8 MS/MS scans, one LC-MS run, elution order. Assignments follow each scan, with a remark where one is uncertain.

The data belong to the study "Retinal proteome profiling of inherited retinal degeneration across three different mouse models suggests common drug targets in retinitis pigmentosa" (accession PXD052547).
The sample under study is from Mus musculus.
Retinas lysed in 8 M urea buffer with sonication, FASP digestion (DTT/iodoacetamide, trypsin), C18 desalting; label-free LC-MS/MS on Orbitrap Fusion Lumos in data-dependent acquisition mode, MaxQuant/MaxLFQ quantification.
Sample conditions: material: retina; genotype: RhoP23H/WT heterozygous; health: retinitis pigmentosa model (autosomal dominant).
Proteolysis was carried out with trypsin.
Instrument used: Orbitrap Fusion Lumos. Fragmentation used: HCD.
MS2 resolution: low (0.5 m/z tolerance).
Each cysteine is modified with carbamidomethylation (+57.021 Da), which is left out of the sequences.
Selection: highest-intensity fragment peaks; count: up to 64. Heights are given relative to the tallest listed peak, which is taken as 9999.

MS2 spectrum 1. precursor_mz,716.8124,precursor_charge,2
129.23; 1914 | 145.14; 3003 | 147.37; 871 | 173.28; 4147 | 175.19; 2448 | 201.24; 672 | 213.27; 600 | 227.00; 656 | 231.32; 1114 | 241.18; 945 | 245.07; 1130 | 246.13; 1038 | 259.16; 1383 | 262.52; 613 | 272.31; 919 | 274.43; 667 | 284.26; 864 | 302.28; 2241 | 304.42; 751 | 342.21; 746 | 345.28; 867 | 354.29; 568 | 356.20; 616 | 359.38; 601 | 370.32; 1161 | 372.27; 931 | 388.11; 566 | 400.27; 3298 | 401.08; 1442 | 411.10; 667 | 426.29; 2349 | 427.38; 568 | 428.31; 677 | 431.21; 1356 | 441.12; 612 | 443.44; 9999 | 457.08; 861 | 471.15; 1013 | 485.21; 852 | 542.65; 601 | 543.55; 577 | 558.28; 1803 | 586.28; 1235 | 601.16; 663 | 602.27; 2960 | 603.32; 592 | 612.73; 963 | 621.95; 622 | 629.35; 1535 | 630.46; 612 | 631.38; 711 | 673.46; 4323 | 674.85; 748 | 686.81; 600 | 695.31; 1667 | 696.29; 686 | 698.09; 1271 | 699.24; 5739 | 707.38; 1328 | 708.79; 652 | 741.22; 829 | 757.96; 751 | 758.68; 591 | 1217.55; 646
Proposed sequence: TAEEEDEADPK(carb)R
Certainty: 85%
Chemical formula: C56H89N17O27
Protein: Parathymosin (Ptms, Q9D0J8)
Annotated peaks: a2 at 145.14; b2 at 173.28; y1 at 175.19; b3-18 at 284.26; b3 at 302.28; y3-17 at 426.29; y3-17 13C at 427.38; b4 at 431.21; y3 at 443.44; y4 at 558.28; y5 at 629.35; y5 13C at 630.46

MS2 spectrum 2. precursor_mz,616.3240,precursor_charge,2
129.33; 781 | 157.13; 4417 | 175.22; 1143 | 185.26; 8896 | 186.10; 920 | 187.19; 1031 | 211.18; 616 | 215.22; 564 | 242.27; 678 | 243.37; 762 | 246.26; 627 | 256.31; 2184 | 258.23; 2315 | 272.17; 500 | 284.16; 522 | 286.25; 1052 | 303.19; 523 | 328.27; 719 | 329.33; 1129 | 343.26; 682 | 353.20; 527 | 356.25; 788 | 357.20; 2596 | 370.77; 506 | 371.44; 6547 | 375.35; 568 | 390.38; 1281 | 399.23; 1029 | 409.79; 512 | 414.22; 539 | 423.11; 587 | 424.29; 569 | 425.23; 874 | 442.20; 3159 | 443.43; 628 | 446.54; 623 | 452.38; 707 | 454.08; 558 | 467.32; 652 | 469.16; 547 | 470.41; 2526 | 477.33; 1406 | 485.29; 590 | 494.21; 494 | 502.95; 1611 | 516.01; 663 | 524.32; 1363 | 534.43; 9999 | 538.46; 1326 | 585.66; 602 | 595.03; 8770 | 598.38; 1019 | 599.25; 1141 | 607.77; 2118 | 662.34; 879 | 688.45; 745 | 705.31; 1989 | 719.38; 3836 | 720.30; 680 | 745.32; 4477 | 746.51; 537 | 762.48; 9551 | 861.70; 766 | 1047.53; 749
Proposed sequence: LAADVGK(carb)GSSQR
Certainty: 90%
Chemical formula: C49H86N18O19
Protein: ADP/ATP translocase 1 (Slc25a4, P48962)
Annotated peaks: a2 or y1-18 at 157.13; y1 at 175.22; b2 at 185.26; b3 at 256.31; y2-17 at 286.25; y2 at 303.19; a4 at 343.26; b4 at 371.44; y3 at 390.38; b5-18 at 452.38; b5 at 470.41; y4 at 477.33; y10^2 at 524.32; y5 at 534.43; parent-18^2 at 607.77; y6-17 at 688.45; y7 at 762.48; y8 at 861.70

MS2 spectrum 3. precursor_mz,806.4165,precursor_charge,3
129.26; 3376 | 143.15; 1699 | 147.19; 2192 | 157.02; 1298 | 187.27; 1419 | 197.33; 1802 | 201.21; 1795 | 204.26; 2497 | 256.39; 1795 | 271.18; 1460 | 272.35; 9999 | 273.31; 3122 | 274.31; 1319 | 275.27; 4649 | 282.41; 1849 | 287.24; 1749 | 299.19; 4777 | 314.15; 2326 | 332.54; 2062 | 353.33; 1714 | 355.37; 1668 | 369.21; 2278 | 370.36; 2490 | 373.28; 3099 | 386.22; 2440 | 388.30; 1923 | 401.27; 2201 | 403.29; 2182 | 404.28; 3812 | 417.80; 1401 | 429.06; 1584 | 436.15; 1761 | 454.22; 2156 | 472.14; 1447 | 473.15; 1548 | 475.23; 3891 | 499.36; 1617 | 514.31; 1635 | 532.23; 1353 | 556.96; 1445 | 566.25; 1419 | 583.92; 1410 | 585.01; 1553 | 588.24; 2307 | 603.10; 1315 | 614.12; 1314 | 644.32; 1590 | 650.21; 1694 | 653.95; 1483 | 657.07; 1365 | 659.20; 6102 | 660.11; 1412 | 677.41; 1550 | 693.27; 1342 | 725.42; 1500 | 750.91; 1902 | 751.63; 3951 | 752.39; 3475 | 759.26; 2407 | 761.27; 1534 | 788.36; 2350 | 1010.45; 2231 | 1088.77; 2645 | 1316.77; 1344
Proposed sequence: AAVGVTGN(deam)DITTPPNKEPPPSPEK
Certainty: 40%
Runners-up: AAVGVTGNDITTPPNKEPPPSPEK at M+1 [35%]; AAVGVTGNDITTPPN(deam)KEPPPSPEK [10%]
Protein: Microtubule-associated protein 4 (Map4, P27546)
Annotated peaks (top candidate): y1-18 at 129.26; b2 at 143.15; y1 at 147.19; y3^2 at 187.27; b4 at 299.19; y3 at 373.28; b6 at 499.36; y12^2 at 659.20; y7 at 751.63; y19^2 at 1010.45; y21^2 at 1088.77; y12 at 1316.77

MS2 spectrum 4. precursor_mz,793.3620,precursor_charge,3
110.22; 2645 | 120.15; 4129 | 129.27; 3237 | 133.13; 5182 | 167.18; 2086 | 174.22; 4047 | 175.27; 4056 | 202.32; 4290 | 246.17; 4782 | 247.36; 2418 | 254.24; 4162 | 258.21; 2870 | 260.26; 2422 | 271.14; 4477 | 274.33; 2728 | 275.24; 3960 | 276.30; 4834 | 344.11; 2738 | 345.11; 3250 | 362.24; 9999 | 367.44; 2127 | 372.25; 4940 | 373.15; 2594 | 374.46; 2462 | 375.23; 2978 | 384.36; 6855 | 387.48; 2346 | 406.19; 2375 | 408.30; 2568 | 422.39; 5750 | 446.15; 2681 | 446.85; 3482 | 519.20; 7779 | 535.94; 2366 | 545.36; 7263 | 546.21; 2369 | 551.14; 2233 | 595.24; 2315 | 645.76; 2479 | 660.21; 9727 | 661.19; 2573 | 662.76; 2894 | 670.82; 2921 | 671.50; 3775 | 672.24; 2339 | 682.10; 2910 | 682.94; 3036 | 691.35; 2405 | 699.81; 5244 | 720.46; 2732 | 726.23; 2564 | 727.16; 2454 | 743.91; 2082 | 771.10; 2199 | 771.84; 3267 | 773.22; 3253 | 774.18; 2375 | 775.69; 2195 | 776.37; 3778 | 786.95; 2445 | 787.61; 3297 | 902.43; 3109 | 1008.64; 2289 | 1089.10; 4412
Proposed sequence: NSCIVCNMGHSNTEIDVASLR at M+1
Certainty: 80%
Runners-up: NSCIVCN(deam)MGHSNTEIDVASLR [5%]
Deamidation and a 13C precursor both add about 1 Da.
Protein: Putative adenosylhomocysteinase 3 (Ahcyl2, Q68FL4)
Annotated peaks (top candidate): H immonium at 110.22; a2 at 174.22; y1 at 175.27; b2 at 202.32; b3-18 at 344.11; b3 at 362.24; y3 at 375.23; y7^2 at 387.48; y4 at 446.15; y5 at 545.36; y5 13C at 546.21; y6 at 660.21; y6 13C at 661.19; y12^2 at 671.50; y13^2 at 699.81; y19^3 at 726.23; y8 or y16^2 at 902.43; y18^2 at 1008.64

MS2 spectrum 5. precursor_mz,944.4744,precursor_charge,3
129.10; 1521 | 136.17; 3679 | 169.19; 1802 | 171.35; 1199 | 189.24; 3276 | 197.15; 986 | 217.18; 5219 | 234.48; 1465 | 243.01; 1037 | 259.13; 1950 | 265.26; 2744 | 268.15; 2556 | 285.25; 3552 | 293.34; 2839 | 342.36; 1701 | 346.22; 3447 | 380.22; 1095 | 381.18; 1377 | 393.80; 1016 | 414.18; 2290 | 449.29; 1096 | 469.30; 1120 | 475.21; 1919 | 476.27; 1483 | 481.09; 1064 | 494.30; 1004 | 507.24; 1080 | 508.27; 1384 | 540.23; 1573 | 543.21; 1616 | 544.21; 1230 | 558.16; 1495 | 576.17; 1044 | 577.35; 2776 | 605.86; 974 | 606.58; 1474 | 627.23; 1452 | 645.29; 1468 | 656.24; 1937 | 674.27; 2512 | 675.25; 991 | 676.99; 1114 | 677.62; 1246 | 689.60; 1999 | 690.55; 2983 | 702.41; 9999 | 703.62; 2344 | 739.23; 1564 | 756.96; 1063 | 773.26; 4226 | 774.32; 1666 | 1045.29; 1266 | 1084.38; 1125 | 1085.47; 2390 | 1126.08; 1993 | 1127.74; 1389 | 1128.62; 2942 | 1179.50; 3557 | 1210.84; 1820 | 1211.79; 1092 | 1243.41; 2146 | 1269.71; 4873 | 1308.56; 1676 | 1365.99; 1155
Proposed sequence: SEEETSPLVTHQN(deam)PAGPVAIAPELESK
Certainty: 40%
Runners-up: SEEETSPLVTHQ(deam)NPAGPVAIAPELESK [25%]; SEEETSPLVTHQNPAGPVAIAPELESK at M+1 [10%]
Annotated peaks (top candidate): y1-18 at 129.10; a2 at 189.24; b2 at 217.18; b3 at 346.22; b4 at 475.21; b5-18 at 558.16; b5 at 576.17; y11^2 at 577.35; b11^2 or y12^2 at 605.86; b6-18 at 645.29; y6 at 702.41; y7 at 773.26; y7 13C at 774.32; y21^2 at 1085.47; y22^2 at 1128.62; y23^2 at 1179.50; y12 at 1210.84; y12 13C at 1211.79; y25^2 at 1308.56

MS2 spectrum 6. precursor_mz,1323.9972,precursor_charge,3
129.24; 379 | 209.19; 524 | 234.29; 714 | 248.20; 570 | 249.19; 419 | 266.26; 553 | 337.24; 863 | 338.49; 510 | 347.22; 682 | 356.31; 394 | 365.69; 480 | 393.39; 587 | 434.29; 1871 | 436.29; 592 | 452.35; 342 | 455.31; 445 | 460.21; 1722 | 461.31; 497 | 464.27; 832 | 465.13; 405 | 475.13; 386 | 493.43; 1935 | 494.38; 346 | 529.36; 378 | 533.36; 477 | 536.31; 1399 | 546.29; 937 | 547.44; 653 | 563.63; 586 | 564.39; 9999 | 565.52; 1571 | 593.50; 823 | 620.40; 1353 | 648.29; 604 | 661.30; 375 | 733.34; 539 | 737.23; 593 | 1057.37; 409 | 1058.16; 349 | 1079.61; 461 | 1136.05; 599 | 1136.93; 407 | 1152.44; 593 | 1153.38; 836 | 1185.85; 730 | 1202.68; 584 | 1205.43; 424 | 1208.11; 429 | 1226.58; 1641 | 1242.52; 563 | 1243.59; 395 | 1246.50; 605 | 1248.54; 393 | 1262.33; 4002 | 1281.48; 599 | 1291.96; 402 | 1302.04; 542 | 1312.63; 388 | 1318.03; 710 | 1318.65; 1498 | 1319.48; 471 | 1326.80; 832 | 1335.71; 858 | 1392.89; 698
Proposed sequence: KVQHAPPEMGPQPSAEASWQ(deam)FFMSDKPLNLSVSLSK
Certainty: 70%
Runners-up: KVQHAPPEMGPQPSAEASWQFFMSDKPLNLSVSLSK at M+1 [10%]; KVQHAPPEMGPQ(deam)PSAEASWQFFMSDKPLNLSVSLSK [5%]
Protein: S-arrestin (Sag, P20443)
Annotated peaks (top candidate): y1-18 at 129.24; y2 at 234.29; y3 at 347.22; b3 at 356.31; y4 at 434.29; b4 at 493.43; b4 13C at 494.38; y5 at 533.36; a5 at 536.31; b5-18 at 546.29; b5 at 564.39; b5 13C at 565.52; y11^2 at 593.50; y6 at 620.40; b6 at 661.30; b20^2 at 1079.61; b21^2 at 1153.38; y11 at 1185.85; y21^2 at 1208.11; b22^2 at 1226.58; b24-18^2 or y24-18^2 at 1326.80; b24^2 or y24^2 at 1335.71

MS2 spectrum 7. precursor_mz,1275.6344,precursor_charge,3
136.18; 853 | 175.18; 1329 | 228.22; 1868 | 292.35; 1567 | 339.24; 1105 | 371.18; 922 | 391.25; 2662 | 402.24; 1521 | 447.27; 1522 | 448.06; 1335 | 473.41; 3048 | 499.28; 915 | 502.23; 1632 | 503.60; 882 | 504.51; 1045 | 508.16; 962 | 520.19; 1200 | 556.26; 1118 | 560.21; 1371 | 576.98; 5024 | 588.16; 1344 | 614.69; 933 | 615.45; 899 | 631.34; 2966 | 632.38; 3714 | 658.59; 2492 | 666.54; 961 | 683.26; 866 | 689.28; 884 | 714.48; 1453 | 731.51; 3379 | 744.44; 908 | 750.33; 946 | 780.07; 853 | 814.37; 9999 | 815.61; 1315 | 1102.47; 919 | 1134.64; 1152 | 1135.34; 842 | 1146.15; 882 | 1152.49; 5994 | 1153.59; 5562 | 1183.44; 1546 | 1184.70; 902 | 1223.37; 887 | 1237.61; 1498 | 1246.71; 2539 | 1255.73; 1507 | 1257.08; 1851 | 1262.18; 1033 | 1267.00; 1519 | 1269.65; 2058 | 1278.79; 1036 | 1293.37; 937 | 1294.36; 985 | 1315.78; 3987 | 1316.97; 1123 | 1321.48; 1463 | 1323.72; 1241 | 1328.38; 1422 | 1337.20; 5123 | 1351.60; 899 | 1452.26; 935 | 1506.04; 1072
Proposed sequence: QVYQIVKPLNPN(deam)FCFLQCTSAYPLQPEDANLR
Certainty: 30%
Runners-up: QVYQIVKPLNPNFCFLQ(deam)CTSAYPLQPEDANLR [25%]; QVYQIVKPLN(deam)PNFCFLQCTSAYPLQPEDANLR [25%]
Positional isomers that this scan does not fully resolve.
Annotated peaks (top candidate): Y immonium at 136.18; y1 at 175.18; b2 at 228.22; b3 at 391.25; y3 at 402.24; y4 at 473.41; b4-17 at 502.23; y10^2 at 576.98; y5 at 588.16; b5 at 632.38; y11^2 at 658.59; b6-17 at 714.48; b6 at 731.51; y7 at 814.37; y10-18 at 1134.64; y10 at 1152.49; b21-18^2 at 1246.71; b21^2 at 1255.73; y11 at 1315.78; y11 13C at 1316.97; y22^2 at 1321.48; b22-18^2 at 1328.38; b22^2 at 1337.20

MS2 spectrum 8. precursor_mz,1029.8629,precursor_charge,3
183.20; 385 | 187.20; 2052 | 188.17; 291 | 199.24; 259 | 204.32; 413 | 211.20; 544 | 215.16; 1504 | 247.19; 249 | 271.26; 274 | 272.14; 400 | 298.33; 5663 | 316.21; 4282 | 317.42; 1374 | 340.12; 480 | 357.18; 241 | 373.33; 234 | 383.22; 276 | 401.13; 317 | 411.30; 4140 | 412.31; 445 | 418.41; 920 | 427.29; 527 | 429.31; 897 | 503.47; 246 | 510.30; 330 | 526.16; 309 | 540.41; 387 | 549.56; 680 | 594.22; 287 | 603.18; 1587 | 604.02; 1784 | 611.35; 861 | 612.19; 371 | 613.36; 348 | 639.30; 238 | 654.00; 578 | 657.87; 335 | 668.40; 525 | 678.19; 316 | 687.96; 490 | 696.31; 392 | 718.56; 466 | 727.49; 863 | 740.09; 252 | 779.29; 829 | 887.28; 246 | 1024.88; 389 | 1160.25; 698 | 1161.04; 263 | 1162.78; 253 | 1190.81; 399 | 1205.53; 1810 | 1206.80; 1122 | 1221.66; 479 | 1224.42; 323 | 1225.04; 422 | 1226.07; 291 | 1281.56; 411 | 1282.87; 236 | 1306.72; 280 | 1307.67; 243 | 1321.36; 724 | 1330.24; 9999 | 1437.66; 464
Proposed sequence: DVTLPLEAERPLVTDMTPSLETEMTLGK at M+1
Certainty: 65%
Annotated peaks: a2 or y2-17 at 187.20; y2 at 204.32; b2 at 215.16; b3-18 at 298.33; b3 at 316.21; b4-18 at 411.30; b4-18 13C at 412.31; y4 at 418.41; b4 at 429.31; b5 at 526.16; y5 at 549.56; b11^2 or a6 at 611.35; b6 at 639.30; y12^2 at 654.00; y7 at 779.29; y21^2 at 1160.25; y11 or b22^2 at 1205.53; b11 at 1221.66; y12 at 1306.72; y12 13C at 1307.67; y13 at 1437.66